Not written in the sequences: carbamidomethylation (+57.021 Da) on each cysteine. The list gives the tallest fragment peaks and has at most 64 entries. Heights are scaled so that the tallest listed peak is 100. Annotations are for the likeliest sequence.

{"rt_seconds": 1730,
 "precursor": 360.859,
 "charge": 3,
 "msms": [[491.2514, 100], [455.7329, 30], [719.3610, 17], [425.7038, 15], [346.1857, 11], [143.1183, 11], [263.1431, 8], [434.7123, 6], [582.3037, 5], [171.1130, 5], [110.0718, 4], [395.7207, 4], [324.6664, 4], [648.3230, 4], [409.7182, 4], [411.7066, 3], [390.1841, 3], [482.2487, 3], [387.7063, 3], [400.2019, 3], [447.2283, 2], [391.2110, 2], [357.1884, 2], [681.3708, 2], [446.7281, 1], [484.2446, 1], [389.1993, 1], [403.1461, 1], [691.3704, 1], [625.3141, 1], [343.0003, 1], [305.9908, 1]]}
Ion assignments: y2 +ML 263.1431, y3 +H 400.2019, y5 +PQ 625.3141, y6(2+) +R 391.2110, y7(2+) +E 455.7329, y8(2+) +A 491.2514, b2 +VA 171.1130, b6 681.3708, b7(2+) +H 409.7182, y7-H2O(2+) 446.7281, y8-H2O(2+) 482.2487, a2 143.1183, int AER 357.1884, imm. H 110.0718
Sequence: VAERPQHML (99%)
Modified residues: none
Formula: C46H77N15O13S
Calculated mass: 1079.5546 Da
Explained intensity: 67%

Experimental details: The sample derives from Homo sapiens. Fragmentation = HCD.